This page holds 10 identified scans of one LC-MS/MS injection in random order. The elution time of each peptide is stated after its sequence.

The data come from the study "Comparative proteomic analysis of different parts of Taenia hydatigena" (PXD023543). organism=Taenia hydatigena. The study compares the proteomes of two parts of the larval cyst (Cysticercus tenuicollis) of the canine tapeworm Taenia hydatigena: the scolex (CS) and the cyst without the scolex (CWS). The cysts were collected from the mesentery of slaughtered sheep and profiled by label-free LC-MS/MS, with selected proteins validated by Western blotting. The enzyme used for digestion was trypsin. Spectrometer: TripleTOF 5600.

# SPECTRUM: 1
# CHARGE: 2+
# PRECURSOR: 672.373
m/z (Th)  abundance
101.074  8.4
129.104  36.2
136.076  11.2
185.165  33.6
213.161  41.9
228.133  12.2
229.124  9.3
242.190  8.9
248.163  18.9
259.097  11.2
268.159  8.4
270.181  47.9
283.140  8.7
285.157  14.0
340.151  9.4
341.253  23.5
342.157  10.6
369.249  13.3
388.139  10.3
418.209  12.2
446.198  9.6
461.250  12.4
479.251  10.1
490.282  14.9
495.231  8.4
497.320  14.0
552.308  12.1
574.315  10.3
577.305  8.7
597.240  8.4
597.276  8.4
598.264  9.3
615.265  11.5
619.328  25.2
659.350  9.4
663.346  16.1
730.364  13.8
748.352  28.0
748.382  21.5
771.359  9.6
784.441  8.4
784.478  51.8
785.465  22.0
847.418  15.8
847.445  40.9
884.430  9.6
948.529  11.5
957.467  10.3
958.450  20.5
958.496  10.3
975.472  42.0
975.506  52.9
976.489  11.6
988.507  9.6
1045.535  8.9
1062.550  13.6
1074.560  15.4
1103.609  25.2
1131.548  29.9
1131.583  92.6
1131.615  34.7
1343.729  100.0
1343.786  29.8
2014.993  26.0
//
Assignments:
248.163	y(2) +TK
490.282	y(4) +EI
619.328	y(5) +E
748.382	y(6) +E
847.445	y(7) +V
975.506	y(8) +Q
1074.560	y(9) +V
1131.583	y(10) +G
213.161	b(2) +VL
270.181	b(3) +G
369.249	b(4) +V
129.104	y(1)-H2O
730.364	y(6)-H2O
479.251	y(8)-H2O^2
185.165	a(2)
242.190	a(3)
341.253	a(4)
285.157	int. GVQ
Candidates:
  VLGVQVEEEITK	very strong, 99%
tR = 22.3 min

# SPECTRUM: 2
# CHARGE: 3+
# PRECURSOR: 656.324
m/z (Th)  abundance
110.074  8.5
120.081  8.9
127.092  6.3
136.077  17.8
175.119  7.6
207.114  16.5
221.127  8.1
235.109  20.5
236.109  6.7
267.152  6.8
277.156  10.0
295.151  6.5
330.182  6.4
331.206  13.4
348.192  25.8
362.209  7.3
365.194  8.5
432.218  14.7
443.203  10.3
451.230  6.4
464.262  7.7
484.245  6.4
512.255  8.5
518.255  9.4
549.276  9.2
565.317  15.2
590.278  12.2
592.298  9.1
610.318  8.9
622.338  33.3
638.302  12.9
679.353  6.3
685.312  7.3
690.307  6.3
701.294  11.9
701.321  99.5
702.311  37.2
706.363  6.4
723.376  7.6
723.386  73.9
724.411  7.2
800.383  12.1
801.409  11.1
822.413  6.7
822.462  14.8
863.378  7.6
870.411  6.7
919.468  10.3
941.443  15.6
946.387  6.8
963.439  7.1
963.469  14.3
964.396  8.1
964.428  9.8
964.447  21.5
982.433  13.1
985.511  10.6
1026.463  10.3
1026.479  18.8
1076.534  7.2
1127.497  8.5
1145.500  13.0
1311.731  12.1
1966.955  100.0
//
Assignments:
175.119	y(1) +R
331.206	y(3) +GV
565.317	y(5) +PH
622.338	y(6) +G
723.386	y(7) +T
822.462	y(8) +V
985.511	y(9) +Y
443.203	b(4)
590.278	b(5) +F
982.433	b(9)
1145.500	b(10) +Y
451.230	y(4)-NH3
706.363	y(7)-NH3
822.413	y(15)-H2O^2
863.378	b(8)-H2O
964.428	b(9)-H2O
1127.497	b(10)-H2O
221.127	a(2)
1966.955	parent
110.074	H immonium
120.081	F immonium
136.077	Y immonium
Candidates:
  TFGHFFGSTYVTGPHGVR	very strong, 99%
Likely also present: SFLYVPGDQER, charge 2, m/z 655.82; its peaks: b(2) 235.109, b(3) 348.192, y(3) 432.218, b(5) 610.318, y(6) 701.321, y(7) 800.383, y(9) 1076.534
tR = 22.1 min

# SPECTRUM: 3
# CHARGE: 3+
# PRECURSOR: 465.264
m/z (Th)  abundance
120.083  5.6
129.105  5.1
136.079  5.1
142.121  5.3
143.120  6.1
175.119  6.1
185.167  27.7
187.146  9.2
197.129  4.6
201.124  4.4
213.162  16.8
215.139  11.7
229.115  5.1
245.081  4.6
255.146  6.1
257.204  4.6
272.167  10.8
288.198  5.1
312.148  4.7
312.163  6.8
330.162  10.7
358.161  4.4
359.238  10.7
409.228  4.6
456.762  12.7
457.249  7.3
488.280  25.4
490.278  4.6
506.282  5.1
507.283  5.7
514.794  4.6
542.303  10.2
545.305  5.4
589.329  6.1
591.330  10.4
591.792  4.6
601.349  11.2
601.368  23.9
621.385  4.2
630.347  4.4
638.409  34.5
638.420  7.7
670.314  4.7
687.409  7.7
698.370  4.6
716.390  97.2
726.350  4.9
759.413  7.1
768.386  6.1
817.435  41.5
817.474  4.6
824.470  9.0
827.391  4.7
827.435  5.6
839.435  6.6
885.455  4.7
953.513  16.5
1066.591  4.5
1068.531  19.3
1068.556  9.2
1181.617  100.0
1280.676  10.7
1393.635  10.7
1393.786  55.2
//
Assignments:
175.119	y(1) +R
272.167	y(2) +P
638.409	y(5) +PIR
824.470	y(7) +AD
953.513	y(8) +E
1068.531	y(9) +D
1181.617	y(10) +L
1280.676	y(11) +V
213.162	b(2) +LV
255.146	y(2)-NH3
621.385	y(5)-NH3
185.167	a(2)
358.161	int. LDE
Candidates:
  LVLDEADPIRPR	very strong, 99%
Likely also present: LTDLEALR, charge 2, m/z 465.77; its peaks: b(2) 215.139, y(3) 359.238, y(4) 488.280, y(5) 601.368, y(6) 716.390, y(7) 817.435
tR = 18.3 min

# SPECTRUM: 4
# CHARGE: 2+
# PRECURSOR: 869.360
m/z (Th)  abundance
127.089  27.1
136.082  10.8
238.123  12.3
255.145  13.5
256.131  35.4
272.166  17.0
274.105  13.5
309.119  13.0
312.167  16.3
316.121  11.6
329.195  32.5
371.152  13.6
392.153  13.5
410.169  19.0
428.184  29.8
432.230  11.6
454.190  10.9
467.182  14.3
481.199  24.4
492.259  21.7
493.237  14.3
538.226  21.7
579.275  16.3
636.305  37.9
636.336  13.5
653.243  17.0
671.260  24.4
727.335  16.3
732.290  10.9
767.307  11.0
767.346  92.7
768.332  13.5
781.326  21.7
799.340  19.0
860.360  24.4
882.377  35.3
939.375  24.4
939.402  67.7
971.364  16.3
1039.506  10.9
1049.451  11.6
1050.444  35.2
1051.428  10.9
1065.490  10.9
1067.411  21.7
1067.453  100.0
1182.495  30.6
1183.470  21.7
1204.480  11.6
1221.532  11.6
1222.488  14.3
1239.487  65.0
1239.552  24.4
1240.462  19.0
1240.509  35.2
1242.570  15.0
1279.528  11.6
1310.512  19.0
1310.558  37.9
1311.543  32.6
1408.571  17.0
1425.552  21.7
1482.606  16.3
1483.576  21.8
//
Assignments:
329.195	y(3) +GPR
492.259	y(4) +Y
636.305	y(6) +GS
767.346	y(7) +M
882.377	y(8) +D
939.402	y(9) +G
1067.453	y(10) +Q
1182.495	y(11) +D
1239.487	y(12) +G
1310.558	y(13) +A
1425.552	y(14) +D
1482.606	y(15) +G
256.131	b(3) +GPT
428.184	b(5) +GD
671.260	b(8) +AGD
971.364	b(11) +QGD
255.145	y(2)-NH3
312.167	y(3)-NH3
1049.451	y(10)-H2O
1050.444	y(10)-NH3
1222.488	y(12)-NH3
1408.571	y(14)-NH3
238.123	b(3)-H2O
410.169	b(5)-H2O
481.199	b(6)-H2O
538.226	b(7)-H2O
653.243	b(8)-H2O
781.326	b(9)-H2O
127.089	a(2)
860.360	parent-H2O^2
274.105	int. TGD
Candidates:
  GPTGDAGDQGDMGSYGPR	very strong, 99%
tR = 10.4 min

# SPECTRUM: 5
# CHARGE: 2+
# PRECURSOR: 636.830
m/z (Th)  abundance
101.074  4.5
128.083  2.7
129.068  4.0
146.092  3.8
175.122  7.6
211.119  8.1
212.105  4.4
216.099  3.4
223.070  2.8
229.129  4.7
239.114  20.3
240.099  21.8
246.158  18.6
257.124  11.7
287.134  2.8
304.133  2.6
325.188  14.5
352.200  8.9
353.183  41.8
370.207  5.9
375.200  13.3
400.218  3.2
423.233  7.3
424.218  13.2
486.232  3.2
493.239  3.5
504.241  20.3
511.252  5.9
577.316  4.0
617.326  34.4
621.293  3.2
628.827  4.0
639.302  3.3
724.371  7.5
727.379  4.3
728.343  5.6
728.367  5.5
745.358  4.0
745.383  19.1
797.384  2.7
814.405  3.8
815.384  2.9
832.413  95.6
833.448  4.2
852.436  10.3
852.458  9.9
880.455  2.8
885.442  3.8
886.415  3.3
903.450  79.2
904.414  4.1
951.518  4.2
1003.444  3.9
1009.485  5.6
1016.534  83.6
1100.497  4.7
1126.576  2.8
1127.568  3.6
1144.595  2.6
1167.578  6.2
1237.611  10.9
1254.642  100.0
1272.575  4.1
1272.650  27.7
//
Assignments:
175.122	y(1) +R
246.158	y(2) +A
375.200	y(3) +E
504.241	y(4) +E
617.326	y(5) +L
745.383	y(6) +Q
832.413	y(7) +S
903.450	y(8) +A
1016.534	y(9) +L
1144.595	y(10) +Q
257.124	b(2) +QQ
370.207	b(3) +L
486.232	y(4)-H2O
727.379	y(6)-H2O
728.367	y(6)-NH3
814.405	y(7)-H2O
815.384	y(7)-NH3
885.442	y(8)-H2O
886.415	y(8)-NH3
1126.576	y(10)-H2O
1127.568	y(10)-NH3
239.114	b(2)-H2O
240.099	b(2)-NH3
352.200	b(3)-H2O
353.183	b(3)-NH3
423.233	b(4)-H2O
424.218	b(4)-NH3
511.252	b(5)-NH3
639.302	b(6)-NH3
880.455	b(8)-H2O
1009.485	b(9)-H2O
229.129	a(2)
1272.650	parent
216.099	int. SQ
287.134	int. ASQ
400.218	int. QLAS
Candidates:
  QQLASQLEEAR	very strong, 99%
tR = 13.2 min

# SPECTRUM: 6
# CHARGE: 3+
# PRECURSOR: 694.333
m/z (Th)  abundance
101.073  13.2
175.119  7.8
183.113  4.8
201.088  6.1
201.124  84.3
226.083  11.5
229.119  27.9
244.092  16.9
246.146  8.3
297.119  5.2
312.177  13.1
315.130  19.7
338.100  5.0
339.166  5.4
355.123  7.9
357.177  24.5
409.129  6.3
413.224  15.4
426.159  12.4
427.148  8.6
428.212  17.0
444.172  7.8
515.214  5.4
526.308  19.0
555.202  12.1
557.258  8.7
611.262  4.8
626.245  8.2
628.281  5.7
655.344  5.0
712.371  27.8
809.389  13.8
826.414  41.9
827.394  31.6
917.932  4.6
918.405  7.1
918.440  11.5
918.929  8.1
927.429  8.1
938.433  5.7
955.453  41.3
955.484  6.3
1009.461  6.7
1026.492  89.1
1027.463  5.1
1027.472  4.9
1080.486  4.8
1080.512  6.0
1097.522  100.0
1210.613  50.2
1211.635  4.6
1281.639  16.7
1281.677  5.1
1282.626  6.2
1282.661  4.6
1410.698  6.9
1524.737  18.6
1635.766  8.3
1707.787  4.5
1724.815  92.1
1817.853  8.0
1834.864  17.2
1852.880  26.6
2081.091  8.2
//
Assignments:
175.119	y(1) +R
312.177	y(2) +H
413.224	y(3) +T
526.308	y(4) +L
655.344	y(5) +E
712.371	y(6) +G
826.414	y(7) +N
955.453	y(8) +E
1026.492	y(9) +A
1097.522	y(10) +A
1210.613	y(11) +L
1281.639	y(12) +A
1410.698	y(13) +E
1524.737	y(14) +N
827.394	y(15)^2 +E
1724.815	y(16) +A
1852.880	y(17) +Q
229.119	b(2) +DL
357.177	b(3) +Q
428.212	b(4) +A
557.258	b(5) +E
809.389	y(7)-NH3
938.433	y(8)-NH3
1009.461	y(9)-NH3
1080.512	y(10)-NH3
1635.766	y(15)-H2O
1707.787	y(16)-NH3
1834.864	y(17)-H2O
917.932	y(17)-H2O^2
918.440	y(17)-NH3^2
339.166	b(3)-H2O
201.124	a(2)
201.088	int. AE
226.083	int. EN-H2O
244.092	int. EN
297.119	int. AEN-H2O
315.130	int. AEN
444.172	int. AENE
Candidates:
  DLQAENEALAAENGELTHR	very strong, 99%
tR = 20.2 min

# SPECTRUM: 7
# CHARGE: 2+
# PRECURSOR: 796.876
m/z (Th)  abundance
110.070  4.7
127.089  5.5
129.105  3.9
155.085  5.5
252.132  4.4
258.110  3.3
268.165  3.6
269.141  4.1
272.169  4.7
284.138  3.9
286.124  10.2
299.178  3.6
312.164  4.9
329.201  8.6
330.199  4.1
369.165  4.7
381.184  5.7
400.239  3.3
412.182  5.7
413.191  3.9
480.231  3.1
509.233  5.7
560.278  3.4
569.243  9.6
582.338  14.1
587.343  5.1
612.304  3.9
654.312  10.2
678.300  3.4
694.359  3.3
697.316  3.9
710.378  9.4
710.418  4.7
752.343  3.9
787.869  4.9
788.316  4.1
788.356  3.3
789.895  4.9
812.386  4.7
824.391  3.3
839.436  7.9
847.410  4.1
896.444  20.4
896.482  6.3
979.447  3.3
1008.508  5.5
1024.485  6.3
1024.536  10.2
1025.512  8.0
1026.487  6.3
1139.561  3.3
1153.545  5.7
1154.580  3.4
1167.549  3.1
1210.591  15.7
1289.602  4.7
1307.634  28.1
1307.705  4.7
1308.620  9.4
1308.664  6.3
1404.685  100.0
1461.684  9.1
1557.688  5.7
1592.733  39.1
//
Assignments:
272.169	y(2) +PR
582.338	y(6)
839.436	y(8) +EQ
896.444	y(9) +G
1024.536	y(10) +Q
1153.545	y(11) +E
1210.591	y(12) +G
1307.634	y(13) +P
654.312	y(13)^2
1404.685	y(14) +P
1461.684	y(15) +G
286.124	b(3) +MGP
569.243	b(6) +PGE
312.164	y(3)-NH3
1289.602	y(13)-H2O
787.869	parent-H2O^2
788.356	parent-NH3^2
252.132	int. GPP
258.110	int. EQ
412.182	int. PGEQ
509.233	int. PPGEQ
Candidates:
  MGPPGEQGEQGPVGPR	very strong, 99%
tR = 10.1 min

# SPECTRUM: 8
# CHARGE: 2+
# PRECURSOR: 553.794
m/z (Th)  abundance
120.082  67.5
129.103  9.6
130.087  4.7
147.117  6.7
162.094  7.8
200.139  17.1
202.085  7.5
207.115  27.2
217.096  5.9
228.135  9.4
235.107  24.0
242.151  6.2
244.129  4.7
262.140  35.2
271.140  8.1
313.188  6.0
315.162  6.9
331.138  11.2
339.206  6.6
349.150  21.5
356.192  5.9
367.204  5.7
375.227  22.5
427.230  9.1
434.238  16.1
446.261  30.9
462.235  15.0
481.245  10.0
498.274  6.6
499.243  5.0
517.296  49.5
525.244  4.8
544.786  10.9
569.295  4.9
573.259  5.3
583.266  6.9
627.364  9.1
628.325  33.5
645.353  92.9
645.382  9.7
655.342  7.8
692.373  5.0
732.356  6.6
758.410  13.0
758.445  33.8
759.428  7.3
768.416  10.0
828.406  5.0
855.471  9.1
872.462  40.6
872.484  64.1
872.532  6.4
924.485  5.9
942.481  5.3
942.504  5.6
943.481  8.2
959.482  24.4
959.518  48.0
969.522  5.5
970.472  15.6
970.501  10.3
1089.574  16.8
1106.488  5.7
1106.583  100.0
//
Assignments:
262.140	y(2) +DK
375.227	y(3) +L
446.261	y(4) +A
517.296	y(5) +A
645.353	y(6) +Q
758.445	y(7) +I
872.484	y(8) +N
959.518	y(9) +S
235.107	b(2) +FS
349.150	b(3) +N
462.235	b(4) +I
732.356	b(7) +QAA
129.103	y(1)-H2O
130.087	y(1)-NH3
244.129	y(2)-H2O
628.325	y(6)-NH3
855.471	y(8)-NH3
217.096	b(2)-H2O
331.138	b(3)-H2O
573.259	b(5)-NH3
942.481	b(9)-H2O
207.115	a(2)
434.238	a(4)
544.786	parent-H2O^2
1106.583	parent
200.139	int. NI-CO
202.085	int. SN
228.135	int. NI
242.151	int. IQ
271.140	int. QAA
313.188	int. IQA
356.192	int. NIQ
427.230	int. NIQA
120.082	F immonium
Candidates:
  FSNIQAALDK	very strong, 99%
tR = 17.2 min

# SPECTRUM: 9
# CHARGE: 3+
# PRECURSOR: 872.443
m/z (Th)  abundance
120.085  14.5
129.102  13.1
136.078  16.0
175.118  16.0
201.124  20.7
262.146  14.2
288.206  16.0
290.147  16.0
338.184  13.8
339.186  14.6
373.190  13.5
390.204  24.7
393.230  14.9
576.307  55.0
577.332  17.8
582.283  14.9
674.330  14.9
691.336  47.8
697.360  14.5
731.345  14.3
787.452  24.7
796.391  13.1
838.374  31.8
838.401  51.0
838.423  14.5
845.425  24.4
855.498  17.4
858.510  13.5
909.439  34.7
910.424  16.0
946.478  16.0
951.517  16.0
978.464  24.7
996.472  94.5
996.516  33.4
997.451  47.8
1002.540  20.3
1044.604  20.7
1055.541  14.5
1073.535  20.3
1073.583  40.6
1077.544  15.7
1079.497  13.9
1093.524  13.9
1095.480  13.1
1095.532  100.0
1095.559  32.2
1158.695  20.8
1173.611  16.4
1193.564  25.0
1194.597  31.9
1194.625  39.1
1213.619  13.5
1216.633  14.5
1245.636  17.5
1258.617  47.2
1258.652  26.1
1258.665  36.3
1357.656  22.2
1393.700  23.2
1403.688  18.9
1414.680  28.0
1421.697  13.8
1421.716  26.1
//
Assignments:
175.118	y(1) +R
390.204	y(3) +SQ
576.307	y(5) +SV
691.336	y(6) +D
838.401	y(7) +F
909.439	y(8) +A
996.472	y(9) +S
1095.532	y(10) +V
1194.625	y(11) +V
1357.656	y(12) +Y
1414.680	y(13) +G
787.452	b(7)
1002.540	b(10) +GTG
1073.583	b(11) +A
1258.652	b(13) +QG
1421.716	b(14) +Y
373.190	y(3)-NH3
978.464	y(9)-H2O
1077.544	y(10)-H2O
1403.688	b(14)-H2O
845.425	b(17)-NH3^2
136.078	Y immonium
Candidates:
  YSGLRPIGTGAQGYVVSAFDSVSQR	very strong, 99%
tR = 32.5 min

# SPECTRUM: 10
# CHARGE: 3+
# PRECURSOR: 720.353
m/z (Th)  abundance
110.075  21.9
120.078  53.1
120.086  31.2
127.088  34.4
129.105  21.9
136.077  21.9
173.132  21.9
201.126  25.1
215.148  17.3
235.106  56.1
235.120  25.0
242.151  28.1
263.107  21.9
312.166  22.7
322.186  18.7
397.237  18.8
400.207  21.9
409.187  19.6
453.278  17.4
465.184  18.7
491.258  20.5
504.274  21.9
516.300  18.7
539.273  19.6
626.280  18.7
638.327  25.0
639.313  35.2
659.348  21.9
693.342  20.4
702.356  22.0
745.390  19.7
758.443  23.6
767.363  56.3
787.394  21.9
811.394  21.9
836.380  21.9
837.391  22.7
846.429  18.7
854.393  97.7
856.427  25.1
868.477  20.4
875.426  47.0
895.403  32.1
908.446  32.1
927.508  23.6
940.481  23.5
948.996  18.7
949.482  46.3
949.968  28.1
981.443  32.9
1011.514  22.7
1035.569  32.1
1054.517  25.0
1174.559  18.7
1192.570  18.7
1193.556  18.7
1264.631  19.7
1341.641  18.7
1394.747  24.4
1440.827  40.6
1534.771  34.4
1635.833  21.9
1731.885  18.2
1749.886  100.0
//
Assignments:
491.258	y(4)
638.327	y(5) +F
767.363	y(6) +E
854.393	y(7) +S
1054.517	y(9) +SI
1264.631	y(11) +PL
1534.771	y(13) +NR
1635.833	y(14) +T
1749.886	y(15) +N
948.996	y(16)^2 +F
263.107	b(2) +DF
895.403	b(7)
1192.570	b(10) +PLS
836.380	y(7)-H2O
949.482	y(8)-H2O
702.356	y(12)-NH3^2
1731.885	y(15)-H2O
940.481	y(16)-NH3^2
1174.559	b(10)-H2O
235.106	a(2)
409.187	int. FFN
120.078	F immonium
837.391	y(7)-H2O iso1
Candidates:
  DFFNTNRPLSISEFTNTR	very strong, 99%
tR = 32.4 min